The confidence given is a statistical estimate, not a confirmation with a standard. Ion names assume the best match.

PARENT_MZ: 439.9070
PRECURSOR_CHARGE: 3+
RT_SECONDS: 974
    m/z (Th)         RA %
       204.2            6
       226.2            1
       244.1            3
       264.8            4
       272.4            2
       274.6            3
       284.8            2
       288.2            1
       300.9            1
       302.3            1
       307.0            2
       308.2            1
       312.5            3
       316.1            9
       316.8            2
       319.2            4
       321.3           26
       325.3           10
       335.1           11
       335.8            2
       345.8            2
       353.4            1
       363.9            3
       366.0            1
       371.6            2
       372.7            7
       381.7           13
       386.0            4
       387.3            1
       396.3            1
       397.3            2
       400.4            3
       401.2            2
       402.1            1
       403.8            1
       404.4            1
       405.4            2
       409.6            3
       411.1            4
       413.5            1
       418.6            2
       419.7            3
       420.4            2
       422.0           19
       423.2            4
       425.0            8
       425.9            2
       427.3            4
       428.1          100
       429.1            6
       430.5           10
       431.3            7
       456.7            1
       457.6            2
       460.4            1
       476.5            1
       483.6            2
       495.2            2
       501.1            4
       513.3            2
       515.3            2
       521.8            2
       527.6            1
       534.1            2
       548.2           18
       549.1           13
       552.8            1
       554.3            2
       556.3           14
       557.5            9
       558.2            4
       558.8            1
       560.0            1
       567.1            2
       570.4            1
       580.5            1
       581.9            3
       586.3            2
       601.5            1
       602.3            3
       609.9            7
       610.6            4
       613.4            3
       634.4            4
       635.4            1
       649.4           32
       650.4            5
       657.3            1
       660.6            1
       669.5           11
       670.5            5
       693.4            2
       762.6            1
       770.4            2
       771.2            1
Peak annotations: 204.2 y2 +GK, 319.2 y3 +D, 548.2 y5 +TQ, 649.4 y6 +T, 325.3 y6(2+), 381.7 y7(2+) +I, 609.9 y12(2+), 556.3 b6, 669.5 b7 +I, 335.1 b7(2+), 316.1 y6-H2O(2+), 650.4 y6+i, 670.5 b7+i
Assignment: VGKDGVITTQDGK, 0.99
Monoisotopic mass: 1316.6936 Da | Precursor error: +4.2 ppm | Explained intensity: 29% | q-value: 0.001 | Protein match: Chaperonin HSP60, mitochondrial (HSP60, Q37683) | Protein's organism: Trypanosoma brucei | Order not shown by the fragments: G2-V6, T9-Q10, G12-K13

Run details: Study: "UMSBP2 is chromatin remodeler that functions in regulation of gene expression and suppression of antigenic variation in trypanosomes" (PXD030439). Taxonomy: Trypanosoma brucei. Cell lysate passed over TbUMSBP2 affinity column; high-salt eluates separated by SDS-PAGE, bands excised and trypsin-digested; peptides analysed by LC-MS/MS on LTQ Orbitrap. Conditions of this sample: material: cell lysate; treatment: affinity pull-down with TbUMSBP2 bait; extract: high-salt eluate, SDS-PAGE gel band, tryptic digest. The proteins underwent trypsin digestion. Instrument: LTQ Orbitrap; fragmentation: CID. The fragment scans are low resolution (about ±0.5 m/z).